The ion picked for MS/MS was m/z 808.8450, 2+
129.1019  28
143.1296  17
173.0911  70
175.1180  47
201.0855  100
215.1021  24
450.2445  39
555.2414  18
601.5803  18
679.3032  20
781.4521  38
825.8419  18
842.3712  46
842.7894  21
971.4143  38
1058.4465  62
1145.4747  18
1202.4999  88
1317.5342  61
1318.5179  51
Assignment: AEVDGSSEYNDFQR
Posterior probability: 0.99
Other possibilities: none in contention
Modified residues: none; Chemical formula: C67H97N19O28; Bonds covered: 10 of 13; Residues whose order the peaks leave open: A1-E2, N10-D11, F12-Q13
Fragment matches: a2 173.0911 | y1 175.1180 | b2 201.0855 | int(VD) 215.1021 | y3 450.2445 | y5 679.3032 | y6 842.3712 | y7 971.4143 | y8 1058.4465 | y9 1145.4747 | y10 1202.4999 | y11 1317.5342

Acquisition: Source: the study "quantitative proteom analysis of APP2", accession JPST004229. Species sampled: Arabidopsis thaliana. The study examines how Rubisco large subunit (RbcL) in Arabidopsis is processed at its N-terminus by chloroplast aminopeptidases (MetAP1C, AMPP2) and the acetyltransferase GNAT7. It asks how disrupting this pathway affects Rubisco assembly, stimulation and stability. This dataset is a quantitative proteome analysis related to AMPP2. The protease here was trypsin. Acquired on Orbitrap Exploris 480 with HCD.